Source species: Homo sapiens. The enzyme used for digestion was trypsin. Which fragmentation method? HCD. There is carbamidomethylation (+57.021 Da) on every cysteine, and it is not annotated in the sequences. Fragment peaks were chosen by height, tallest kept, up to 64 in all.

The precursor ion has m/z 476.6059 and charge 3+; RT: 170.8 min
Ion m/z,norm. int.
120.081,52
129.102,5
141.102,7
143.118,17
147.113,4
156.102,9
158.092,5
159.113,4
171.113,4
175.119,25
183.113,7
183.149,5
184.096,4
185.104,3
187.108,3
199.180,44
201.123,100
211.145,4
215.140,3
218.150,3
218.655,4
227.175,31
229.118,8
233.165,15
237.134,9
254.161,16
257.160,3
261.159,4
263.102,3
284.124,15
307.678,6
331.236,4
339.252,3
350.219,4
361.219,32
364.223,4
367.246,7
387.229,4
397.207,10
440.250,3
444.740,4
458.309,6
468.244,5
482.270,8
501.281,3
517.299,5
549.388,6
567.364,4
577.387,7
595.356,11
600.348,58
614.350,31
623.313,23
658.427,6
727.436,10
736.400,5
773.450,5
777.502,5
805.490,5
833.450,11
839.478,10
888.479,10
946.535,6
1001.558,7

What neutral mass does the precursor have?
That works out to 1426.796 Da: (m/z − 1.00728) × 3.

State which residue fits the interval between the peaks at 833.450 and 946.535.
Gap: 113.085 | Match: leucine or isoleucine (L/I) | Residue mass: 113.084

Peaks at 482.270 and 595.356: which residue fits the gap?
Gap 113.086: leucine or isoleucine (L/I), residue mass 113.084.

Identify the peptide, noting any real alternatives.
- DLPRLPLFDSVR, very high, 99%

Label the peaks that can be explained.
y1 175.119; y3 361.219; y5 623.313; y6 736.400; y7 833.450; y8 946.535; y10^2 600.348; b2 229.118; b4 482.270; b5 595.356; b7 805.490; y1-17 158.092; y2-17 257.160; a2 201.123; a5 567.364; a7 777.502; int. SV-28 159.113; int. LP-28 183.149; int. SV 187.108; int. LP 211.145; int. LF-28 233.165; int. PR 254.161; int. LF 261.159; int. FD 263.102; int. LPR 367.246; immonium F 120.081

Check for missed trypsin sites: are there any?
1, namely after R4.